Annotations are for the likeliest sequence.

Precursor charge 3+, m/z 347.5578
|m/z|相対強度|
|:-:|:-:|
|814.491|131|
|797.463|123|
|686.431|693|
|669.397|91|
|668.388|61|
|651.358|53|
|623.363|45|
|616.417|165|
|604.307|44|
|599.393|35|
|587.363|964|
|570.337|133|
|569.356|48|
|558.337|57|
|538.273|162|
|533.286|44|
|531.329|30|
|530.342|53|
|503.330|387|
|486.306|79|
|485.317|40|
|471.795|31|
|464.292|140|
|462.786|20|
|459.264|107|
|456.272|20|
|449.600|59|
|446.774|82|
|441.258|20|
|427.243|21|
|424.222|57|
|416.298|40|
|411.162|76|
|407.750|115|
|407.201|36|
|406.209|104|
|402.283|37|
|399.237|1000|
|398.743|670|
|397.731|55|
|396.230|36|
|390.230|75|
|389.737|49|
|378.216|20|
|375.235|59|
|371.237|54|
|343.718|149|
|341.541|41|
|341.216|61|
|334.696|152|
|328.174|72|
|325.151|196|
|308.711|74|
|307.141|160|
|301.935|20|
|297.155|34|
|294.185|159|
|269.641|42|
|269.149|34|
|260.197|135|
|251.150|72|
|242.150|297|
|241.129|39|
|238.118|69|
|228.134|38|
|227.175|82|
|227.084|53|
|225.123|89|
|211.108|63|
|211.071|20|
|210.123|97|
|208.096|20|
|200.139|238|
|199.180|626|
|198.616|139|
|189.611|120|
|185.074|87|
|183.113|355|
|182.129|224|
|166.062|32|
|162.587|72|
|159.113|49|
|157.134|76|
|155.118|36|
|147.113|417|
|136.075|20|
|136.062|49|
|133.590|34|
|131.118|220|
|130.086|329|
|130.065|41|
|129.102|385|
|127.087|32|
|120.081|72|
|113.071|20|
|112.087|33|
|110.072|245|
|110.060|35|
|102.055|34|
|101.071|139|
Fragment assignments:
| m/z | ion |
|---|---|
| 101.071 | immonium Q |
| 112.087 | immonium R-NH3 |
| 129.102 | y1-H2O |
| 130.086 | y1-NH3 |
| 147.113 | y1 |
| 199.180 | a2 |
| 200.139 | y3-NH3 2+ |
| 227.175 | b2 |
| 228.134 | internal QV |
| 242.150 | internal IQ |
| 260.197 | y2 |
| 294.185 | y5 2+ |
| 328.174 | internal GNR |
| 341.216 | internal IQV |
| 343.718 | y6 2+ |
| 399.237 | y7-NH3 2+ |
| 407.750 | y7 2+ |
| 416.298 | y3 |
| 427.243 | internal VGNR |
| 441.258 | internal GNRI |
| 464.292 | y8 2+ |
| 530.342 | y4 |
| 570.337 | y5-NH3 |
| 587.363 | y5 |
| 686.431 | y6 |
| 797.463 | y7-NH3 |
| 814.491 | y7 |
Potential peptides: {"IIQVGNRIK": "almost certain"}
Theoretical neutral mass: 1039.6502 Da | Precursor mass error: +1.3 ppm | Matched intensity: 51% | Cleavages seen: 8 of 8 | Source protein: General transcription factor II-I (Gtf2i, Q9ESZ8) | Residues: 527-535 | Taxon: Mus musculus | Precursor neutral mass: 1039.652 Da | Residues the ladder does not order: none

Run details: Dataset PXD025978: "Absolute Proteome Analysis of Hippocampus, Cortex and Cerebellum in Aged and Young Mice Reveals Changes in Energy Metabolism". Species sampled: Mus musculus. Sample conditions: strain: C57BL/10J; extract: SDS lysate, MED FASP LysC and trypsin digest. Peptides were produced with trypsin as the protease. How were the spectra acquired? On Q Exactive HF, using HCD.